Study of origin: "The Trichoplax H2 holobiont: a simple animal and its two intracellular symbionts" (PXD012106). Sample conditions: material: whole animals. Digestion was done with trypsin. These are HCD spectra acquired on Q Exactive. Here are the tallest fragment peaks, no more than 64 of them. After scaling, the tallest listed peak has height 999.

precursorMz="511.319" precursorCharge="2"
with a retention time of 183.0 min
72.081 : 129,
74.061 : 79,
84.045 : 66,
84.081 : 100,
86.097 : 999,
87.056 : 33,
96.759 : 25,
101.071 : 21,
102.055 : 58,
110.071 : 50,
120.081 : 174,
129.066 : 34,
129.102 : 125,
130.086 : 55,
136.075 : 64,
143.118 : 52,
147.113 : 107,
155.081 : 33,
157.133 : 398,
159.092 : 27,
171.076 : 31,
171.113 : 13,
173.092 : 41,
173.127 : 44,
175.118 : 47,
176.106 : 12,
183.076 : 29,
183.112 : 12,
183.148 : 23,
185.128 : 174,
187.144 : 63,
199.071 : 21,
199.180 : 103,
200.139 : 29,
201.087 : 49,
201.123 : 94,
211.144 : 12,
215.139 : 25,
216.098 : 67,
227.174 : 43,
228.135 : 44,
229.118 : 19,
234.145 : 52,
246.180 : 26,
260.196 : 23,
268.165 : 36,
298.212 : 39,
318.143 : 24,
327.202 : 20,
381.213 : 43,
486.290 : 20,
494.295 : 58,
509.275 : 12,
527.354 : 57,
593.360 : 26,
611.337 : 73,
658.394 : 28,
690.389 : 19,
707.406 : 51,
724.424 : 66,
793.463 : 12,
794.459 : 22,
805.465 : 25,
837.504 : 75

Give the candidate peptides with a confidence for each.
AILLTTYVK [secure, 99%]

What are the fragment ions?
ion	m/z
imm(V)	72.081
imm(T)	74.061
imm(K-NH3)	84.081
imm(L/I)	86.097
y(1)-H2O	129.102
y(1)-NH3	130.086
imm(Y)	136.075
y(1)	147.113
a(2)	157.133
b(2)	185.128
int(LT-CO)	187.144
int(IL-CO)	199.180
int(LT)	215.139
int(IL)	227.174
y(2)	246.180
b(3)	298.212
y(5)	611.337
y(6)	724.424
y(7)	837.504

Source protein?
AP-2 complex subunit alpha (TRIADDRAFT_19420, B3RL03, Trichoplax adhaerens), residues 538 to 546.

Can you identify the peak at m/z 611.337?
m/z 611.337 is assigned as y(5), that is, the last 5 residues (TTYVK), charge 1+.

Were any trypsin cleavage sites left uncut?
No site was missed.